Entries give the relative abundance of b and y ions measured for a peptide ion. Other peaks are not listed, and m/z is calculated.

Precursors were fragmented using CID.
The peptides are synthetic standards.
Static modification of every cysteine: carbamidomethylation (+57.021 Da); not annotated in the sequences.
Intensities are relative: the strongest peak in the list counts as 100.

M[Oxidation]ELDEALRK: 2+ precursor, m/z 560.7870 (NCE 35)
277.085 35 b2
303.214 18 y2
390.169 47 b3
416.298 24 y3
422.748 41 y7^2
487.335 65 y4
505.196 59 b4
616.378 100 y5
634.239 6 b5
731.405 76 y6
844.489 65 y7
974.461 24 b8

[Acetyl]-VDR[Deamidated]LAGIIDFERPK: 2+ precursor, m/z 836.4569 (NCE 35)
244.166 4 y2
257.113 1 b2
400.267 27 y3
414.198 16 b3
509.290 3 y8^2
527.282 27 b4
529.309 10 y4
537.801 4 y9^2
573.319 6 y10^2
598.320 21 b5
629.861 35 y11^2
655.341 40 b6
676.378 100 y5
708.404 48 y12^2
763.404 3 b13^2
765.917 14 y13^2
768.425 25 b7
791.405 59 y6
881.509 9 b8
904.489 78 y7
996.536 1 b9
1017.573 18 y8
1074.594 83 y9
1145.631 69 y10
1258.715 31 y11
1428.748 18 b12

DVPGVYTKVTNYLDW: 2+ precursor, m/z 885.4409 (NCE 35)
320.124 3 y2
433.208 2 y3
468.245 2 b5
596.271 6 y4
669.340 3 b12^2
710.314 4 y5
725.882 3 b13^2
732.356 1 b7
778.393 100 y13^2
783.396 9 b14^2
811.362 5 y6
860.451 1 b8
910.430 1 y7
959.520 5 b9
1038.526 2 y8
1060.567 9 b10
1139.573 2 y9
1174.610 7 b11
1302.636 6 y10
1337.674 4 b12
1450.758 5 b13

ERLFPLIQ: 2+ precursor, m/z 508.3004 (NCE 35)
147.076 10 y1
260.160 15 y2
286.151 2 b2
373.245 3 y3
378.724 2 b6^2
399.235 3 b3
435.266 28 b7^2
443.779 7 y7^2
470.297 51 y4
546.303 45 b4
617.366 2 y5
643.356 2 b5
730.450 3 y6
756.440 26 b6
869.524 100 b7

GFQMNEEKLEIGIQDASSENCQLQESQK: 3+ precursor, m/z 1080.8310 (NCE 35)
333.156 2 b3
362.203 22 y3
464.196 3 b4
482.713 2 b8^2
491.246 29 y4
510.743 2 y8^2
539.255 1 b9^2
567.764 3 y9^2
578.239 3 b5
603.777 6 b10^2
619.305 36 y5
632.285 4 y10^2
660.319 5 b11^2
675.801 4 y11^2
688.829 8 b12^2
707.282 6 b6
719.317 8 y12^2
732.389 39 y6
745.371 15 b13^2
754.836 8 y13^2
809.401 6 b14^2
812.349 12 y14^2
836.324 11 b7
860.447 28 y7
866.914 8 b15^2
876.379 41 y15^2
902.433 36 b16^2
932.921 14 y16^2
945.949 27 b17^2
961.431 71 y17^2
964.419 12 b8
989.465 15 b18^2
1017.973 43 y18^2
1020.478 50 y8
1053.986 36 b19^2
1111.008 10 b20^2
1134.521 72 y9
1139.037 10 y20^2
1191.023 19 b21^2
1203.084 18 y21^2
1206.546 47 b10
1255.052 10 b22^2
1263.563 36 y10
1267.606 12 y22^2
1311.594 49 b23^2
1319.630 100 b11
1332.127 15 y23^2
1350.595 58 y11
1375.623 48 b24^2
1376.651 46 b12
1389.148 7 y24^2
1437.627 49 y12
1440.145 29 b25^2
1454.669 15 y25^2
1483.661 12 b26^2
1489.736 38 b13
1508.665 13 y13
1518.698 3 y26^2
1547.690 20 b27^2
1592.232 2 y27^2
1617.794 12 b14
1623.692 19 y14
1732.821 7 b15
1751.750 8 y15
1803.858 8 b16
1890.890 3 b17
1921.856 2 y17
1977.922 1 b18

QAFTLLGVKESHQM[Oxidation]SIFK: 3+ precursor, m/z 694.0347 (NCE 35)
294.181 5 y2
347.171 4 b3
453.729 6 y7^2
494.297 4 y4
497.245 23 y8^2
544.311 15 b10^2
561.303 5 b5
625.814 13 y10^2
641.333 10 y5
656.356 11 b12^2
674.387 6 b6
675.348 16 y11^2
703.858 41 y12^2
760.401 70 y13^2
769.391 10 y6
816.943 33 y14^2
830.477 1 b8
837.419 2 b15^2
867.466 37 y15^2
906.450 4 y7
941.001 100 y16^2
958.572 20 b9
967.496 9 b17^2
976.519 7 y17^2
993.482 4 y8
1087.615 2 b10
1122.525 4 y9

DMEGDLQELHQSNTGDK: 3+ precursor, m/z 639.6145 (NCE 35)
247.075 11 b2
376.117 8 b3
443.704 4 y8^2
500.246 3 y9^2
548.166 3 b5
564.768 7 y10^2
621.284 5 y6
628.797 12 y11^2
661.250 2 b6
685.339 10 y12^2
742.852 7 y13^2
771.363 68 y14^2
789.308 1 b7
828.352 5 b15^2
835.884 100 y15^2
886.401 2 y8

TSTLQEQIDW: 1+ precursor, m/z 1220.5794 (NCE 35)
403.219 1 b4
531.277 6 b5
561.267 6 y4
660.320 13 b6
690.309 7 y5
788.378 30 b7
818.368 12 y6
901.463 100 b8
931.452 6 y7
1016.490 87 b9
1032.500 7 y8

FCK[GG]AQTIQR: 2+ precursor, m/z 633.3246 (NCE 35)
259.158 2 y4^2
303.178 27 y2
308.106 24 b2
416.262 32 y3
479.775 40 y7^2
482.239 3 b7^2
517.309 84 y4
546.269 10 b8^2
550.244 55 b3
559.790 50 y8^2
621.281 34 b4
645.368 59 y5
716.405 100 y6
749.340 40 b5
850.388 18 b6
958.543 83 y7
963.472 32 b7
1091.530 21 b8
1118.573 24 y8

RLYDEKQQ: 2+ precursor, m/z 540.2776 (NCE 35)
270.192 2 b2
275.135 10 y2
403.230 7 y3
433.256 10 b3
462.227 4 y7^2
467.243 32 b7^2
532.273 100 y4
548.283 68 b4
647.299 3 y5
677.325 25 b5
805.420 77 b6
933.479 21 b7

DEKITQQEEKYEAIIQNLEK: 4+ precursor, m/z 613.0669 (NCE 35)
276.155 2 y2
316.174 2 y5^2
372.716 13 y6^2
373.172 5 b3
389.239 2 y3
422.214 2 b7^2
429.258 6 y7^2
464.777 2 y8^2
486.256 3 b4
503.282 10 y4
507.907 3 b12^3
531.586 6 b13^3
536.282 2 y13^3
551.257 2 b9^2
569.281 9 b14^3
578.968 2 y14^3
587.304 4 b5
631.341 33 y5
649.662 3 b16^3
655.337 3 y16^3
674.877 3 y11^2
687.676 3 b17^3
693.032 2 y17^3
696.836 3 b11^2
715.362 2 b6
725.371 16 b18^3
735.730 4 y18^3
739.398 3 y12^2
744.425 33 y6
761.357 12 b12^2
768.385 5 b19^3
778.744 2 y19^3
796.876 100 b13^2
803.920 4 y13^2
843.421 1 b7
853.418 96 b14^2
857.509 3 y7
867.949 2 y14^2
909.960 10 b15^2
973.989 3 b16^2
1031.010 4 b17^2
1101.506 1 b9

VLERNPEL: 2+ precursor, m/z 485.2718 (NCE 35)
213.160 16 b2
342.202 2 b3
355.203 4 b6^2
358.197 10 y3
419.725 100 b7^2
435.738 6 y7^2
472.240 2 y4
498.303 3 b4
612.346 16 b5
628.341 6 y5
709.399 6 b6
757.384 34 y6
838.442 13 b7
870.468 2 y7